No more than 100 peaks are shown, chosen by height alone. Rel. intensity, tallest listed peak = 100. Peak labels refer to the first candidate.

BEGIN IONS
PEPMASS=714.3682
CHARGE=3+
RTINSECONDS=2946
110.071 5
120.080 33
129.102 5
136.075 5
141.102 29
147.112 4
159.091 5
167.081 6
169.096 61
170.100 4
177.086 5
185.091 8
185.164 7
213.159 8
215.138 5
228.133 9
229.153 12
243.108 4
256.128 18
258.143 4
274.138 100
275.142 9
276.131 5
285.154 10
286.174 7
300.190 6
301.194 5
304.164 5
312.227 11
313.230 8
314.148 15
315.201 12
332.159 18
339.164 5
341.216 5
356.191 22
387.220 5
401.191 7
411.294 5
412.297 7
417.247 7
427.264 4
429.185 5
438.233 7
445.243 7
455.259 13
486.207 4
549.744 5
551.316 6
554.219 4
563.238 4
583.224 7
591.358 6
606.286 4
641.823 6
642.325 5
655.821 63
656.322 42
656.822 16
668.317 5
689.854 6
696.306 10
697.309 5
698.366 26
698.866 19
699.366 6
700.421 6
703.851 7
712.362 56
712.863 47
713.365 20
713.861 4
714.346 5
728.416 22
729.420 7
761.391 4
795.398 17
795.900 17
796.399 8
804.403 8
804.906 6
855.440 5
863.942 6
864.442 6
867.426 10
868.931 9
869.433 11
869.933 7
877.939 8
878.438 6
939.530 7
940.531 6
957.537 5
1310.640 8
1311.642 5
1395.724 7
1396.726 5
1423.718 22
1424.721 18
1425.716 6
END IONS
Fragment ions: immonium H (110.071); immonium F (120.080); int PA-28 (141.102); int PS-18 (167.081); int PA (169.096); int PA 13C (170.100); y2 (177.086); int PS (185.091); a2 (185.164); b2 (213.159); int NI (228.133); y3-18 (256.128); y3 (274.138); y3 13C (275.142); int PSF-18 (314.148); int PSF (332.159); y4 (387.220); int IPSF (445.243); int PPC(+57.02)NN (583.224); b5 (591.358); b11^2 (655.821); b11^2 13C (656.322); b11^2 13C2 (656.822); int PPC(+57.02)NNI (696.306); int PPC(+57.02)NNI 13C (697.309); a6 (700.421); b12-17^2 (703.851); b12^2 (712.362); b12^2 13C (712.863); b12^2 13C2 (713.365); b12^2 13C3 (713.861); b6 (728.416); b6 13C (729.420); b14-18^2 (795.398); b14-18^2 13C (795.900); b14-18^2 13C2 (796.399); b14^2 (804.403); b14^2 13C (804.906); b15-18^2 (868.931); b15-18^2 13C (869.433); b15-18^2 13C2 (869.933); b15^2 (877.939); b15^2 13C (878.438); b11 (1310.640); b11 13C (1311.642); a12 (1395.724); a12 13C (1396.726); b12 (1423.718); b12 13C (1424.721); b12 13C2 (1425.716)
ID: VILHQHPPC(+57.02)NNIPSFLPAS - 99%
Formula: C97H149N27O26S; Monoisotopic mass: 2140.0888 Da; Share of listed intensity explained: 70%; Bond coverage: 9 of 18; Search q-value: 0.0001; Precursor neutral mass: 2140.083 Da; Order taken from the database: V1-I2, L3-Q5, P7-N11, P13-S14, A18-S19

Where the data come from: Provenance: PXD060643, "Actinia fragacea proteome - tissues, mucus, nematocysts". Species: Actinia fragacea. Sample conditions: extract: SDT buffer protein extract, trypsin digest. Proteins were cut into peptides with trypsin. Note that the data were acquired on Q Exactive HF with HCD fragmentation.